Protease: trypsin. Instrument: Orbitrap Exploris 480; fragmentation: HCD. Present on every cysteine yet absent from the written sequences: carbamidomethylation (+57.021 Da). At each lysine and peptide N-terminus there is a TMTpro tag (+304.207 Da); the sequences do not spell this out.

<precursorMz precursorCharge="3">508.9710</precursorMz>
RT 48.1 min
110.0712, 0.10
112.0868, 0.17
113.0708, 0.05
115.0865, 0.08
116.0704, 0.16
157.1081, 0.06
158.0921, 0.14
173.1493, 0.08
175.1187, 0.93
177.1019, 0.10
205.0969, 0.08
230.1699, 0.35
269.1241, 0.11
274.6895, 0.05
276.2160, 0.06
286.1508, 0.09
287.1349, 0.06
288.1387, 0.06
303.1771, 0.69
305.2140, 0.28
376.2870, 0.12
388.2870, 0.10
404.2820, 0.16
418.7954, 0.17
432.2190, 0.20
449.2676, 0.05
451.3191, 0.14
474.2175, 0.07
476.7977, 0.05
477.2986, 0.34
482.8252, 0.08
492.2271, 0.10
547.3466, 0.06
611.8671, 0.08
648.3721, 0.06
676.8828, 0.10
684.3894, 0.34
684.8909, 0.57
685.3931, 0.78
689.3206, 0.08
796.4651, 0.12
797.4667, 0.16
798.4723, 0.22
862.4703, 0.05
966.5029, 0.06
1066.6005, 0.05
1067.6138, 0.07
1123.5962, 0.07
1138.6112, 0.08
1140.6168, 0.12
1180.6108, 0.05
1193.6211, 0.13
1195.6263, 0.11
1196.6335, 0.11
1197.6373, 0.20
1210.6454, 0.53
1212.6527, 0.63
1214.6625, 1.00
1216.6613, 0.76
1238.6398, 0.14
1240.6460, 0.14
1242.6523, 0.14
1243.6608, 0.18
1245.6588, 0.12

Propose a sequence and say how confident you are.
1) VKQEEQR 0.99

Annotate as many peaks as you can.
112.0868 [immonium R-NH3] | 157.1081 [y1-H2O] | 158.0921 [y1-NH3] | 175.1187 [y1] | 286.1508 [y2-NH3] | 303.1771 [y2] | 305.2140 [cleaved tag] | 376.2870 [a1] | 404.2820 [b1] | 418.7954 [b2++] | 432.2190 [y3] | 482.8252 [b3++] | 547.3466 [b4++] | 611.8671 [b5++] | 689.3206 [y5]